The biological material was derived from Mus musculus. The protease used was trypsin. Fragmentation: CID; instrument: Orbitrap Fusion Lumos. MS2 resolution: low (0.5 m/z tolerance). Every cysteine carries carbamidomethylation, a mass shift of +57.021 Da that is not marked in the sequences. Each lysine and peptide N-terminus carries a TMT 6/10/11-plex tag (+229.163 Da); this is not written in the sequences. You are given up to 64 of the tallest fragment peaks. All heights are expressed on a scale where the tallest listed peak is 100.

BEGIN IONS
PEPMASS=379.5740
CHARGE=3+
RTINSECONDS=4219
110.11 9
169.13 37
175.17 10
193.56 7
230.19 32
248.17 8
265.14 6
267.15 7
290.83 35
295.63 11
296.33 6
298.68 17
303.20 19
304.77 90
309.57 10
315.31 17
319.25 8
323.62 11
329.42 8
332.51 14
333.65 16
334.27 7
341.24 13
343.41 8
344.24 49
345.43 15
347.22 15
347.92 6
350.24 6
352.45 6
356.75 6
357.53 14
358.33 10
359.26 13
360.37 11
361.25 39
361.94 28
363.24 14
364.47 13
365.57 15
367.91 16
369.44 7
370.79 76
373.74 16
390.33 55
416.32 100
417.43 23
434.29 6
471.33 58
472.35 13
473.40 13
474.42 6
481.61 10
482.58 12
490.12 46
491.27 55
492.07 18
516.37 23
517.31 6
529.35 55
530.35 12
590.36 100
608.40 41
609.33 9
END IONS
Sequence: LQHLIQR (near certain, 98%)
Mods: only the fixed ones; Precursor error: -2.4 ppm; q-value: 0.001; Measured neutral mass: 1135.700 Da
Fragment assignments:
175.17 y1
303.20 y2
416.32 y3
529.35 y4
265.14 y4++
333.65 y5++
471.33 b2
608.40 b3
304.77 b3++
361.25 b4++
590.36 b3-H2O
315.31 a1
373.74 prec-H2O+++
110.11 imm(H)
417.43 y3 M+1
472.35 b2 M+1
530.35 y4 M+1
609.33 b3 M+1